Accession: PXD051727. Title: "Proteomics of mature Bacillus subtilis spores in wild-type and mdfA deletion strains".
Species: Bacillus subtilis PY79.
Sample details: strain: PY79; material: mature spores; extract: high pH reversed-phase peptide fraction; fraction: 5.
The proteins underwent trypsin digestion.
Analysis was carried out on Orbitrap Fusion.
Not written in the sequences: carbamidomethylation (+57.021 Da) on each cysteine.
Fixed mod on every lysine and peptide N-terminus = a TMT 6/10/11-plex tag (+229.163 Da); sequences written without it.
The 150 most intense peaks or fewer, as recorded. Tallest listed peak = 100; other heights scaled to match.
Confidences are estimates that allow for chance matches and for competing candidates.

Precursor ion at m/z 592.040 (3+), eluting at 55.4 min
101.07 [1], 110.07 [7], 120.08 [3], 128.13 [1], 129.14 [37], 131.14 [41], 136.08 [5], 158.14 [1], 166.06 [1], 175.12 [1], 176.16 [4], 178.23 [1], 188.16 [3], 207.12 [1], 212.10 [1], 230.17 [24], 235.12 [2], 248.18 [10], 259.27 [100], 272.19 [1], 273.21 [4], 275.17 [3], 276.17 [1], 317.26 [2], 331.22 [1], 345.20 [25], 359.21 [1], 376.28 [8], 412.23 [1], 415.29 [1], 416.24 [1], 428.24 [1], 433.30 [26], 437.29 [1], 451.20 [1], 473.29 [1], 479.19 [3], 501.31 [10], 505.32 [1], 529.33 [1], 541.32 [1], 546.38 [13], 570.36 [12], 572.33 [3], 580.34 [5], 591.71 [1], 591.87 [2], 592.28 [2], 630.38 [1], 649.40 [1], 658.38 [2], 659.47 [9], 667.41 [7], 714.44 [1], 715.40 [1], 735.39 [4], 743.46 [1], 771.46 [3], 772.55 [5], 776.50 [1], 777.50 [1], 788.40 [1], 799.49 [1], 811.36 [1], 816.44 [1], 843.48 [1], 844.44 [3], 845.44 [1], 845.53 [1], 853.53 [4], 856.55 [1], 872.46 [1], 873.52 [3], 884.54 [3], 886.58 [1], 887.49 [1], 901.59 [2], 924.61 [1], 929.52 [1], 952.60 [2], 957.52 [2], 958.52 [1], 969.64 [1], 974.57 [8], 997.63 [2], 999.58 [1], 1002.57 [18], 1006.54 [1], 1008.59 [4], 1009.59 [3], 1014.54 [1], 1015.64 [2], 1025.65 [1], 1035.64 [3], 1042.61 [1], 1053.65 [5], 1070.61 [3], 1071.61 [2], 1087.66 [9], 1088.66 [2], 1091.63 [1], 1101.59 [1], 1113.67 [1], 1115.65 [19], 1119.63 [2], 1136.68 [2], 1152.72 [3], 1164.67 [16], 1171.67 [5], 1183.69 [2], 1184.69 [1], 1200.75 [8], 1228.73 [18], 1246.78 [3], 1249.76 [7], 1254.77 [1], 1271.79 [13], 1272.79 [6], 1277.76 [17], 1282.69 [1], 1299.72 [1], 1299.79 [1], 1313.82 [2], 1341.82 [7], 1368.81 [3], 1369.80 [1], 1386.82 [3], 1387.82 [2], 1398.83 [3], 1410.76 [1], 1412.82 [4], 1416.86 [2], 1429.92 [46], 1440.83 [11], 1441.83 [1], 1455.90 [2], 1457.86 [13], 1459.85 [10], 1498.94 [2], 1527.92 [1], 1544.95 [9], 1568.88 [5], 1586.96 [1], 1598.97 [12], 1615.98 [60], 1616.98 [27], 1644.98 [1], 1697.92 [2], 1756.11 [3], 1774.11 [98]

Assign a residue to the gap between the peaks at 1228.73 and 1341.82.
The distance between the peaks is 113.09, which fits the residue mass of leucine or isoleucine (L/I), 113.08.

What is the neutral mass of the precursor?
Applying (m/z − 1.00728) × 3 yields 1773.098 Da.

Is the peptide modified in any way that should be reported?
Yes. On the peptide: deamidation on N1.

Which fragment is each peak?
precursor (1774.11), y(9) (1429.92), reporter (131.14), reporter (129.14), y(2) (433.30), b(1) (345.20), tag ion (230.17), b(6) (1115.65), b(5) (1002.57), b(7) (1228.73), y(3) (546.38), a(6) (1087.66), y(4) (659.47), a(5) (974.57), y(1) (376.28), b(8) (1341.82), y(5) (772.55), b(4) (873.52), b(9) (1398.83), y(7)-H2O (997.63), internal-GKNE (658.38), y(7) (1015.64), y(6) (901.59), a(6) 13C (1088.66), a(8) (1313.82), a(4) (845.53), internal-KNEL (714.44), reporter (128.13), y(2)-H2O (415.29)

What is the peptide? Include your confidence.
N[+0.9840]GKNELLLGK (very high, 99%)

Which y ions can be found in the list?
y1, y2, y3, y4, y5, y6, y7 and y9.

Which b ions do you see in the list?
b1, b4, b5, b6, b7, b8 and b9.

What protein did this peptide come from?
Uncharacterized zinc protease YmxG (ymxG, Q04805), residues 356 to 365.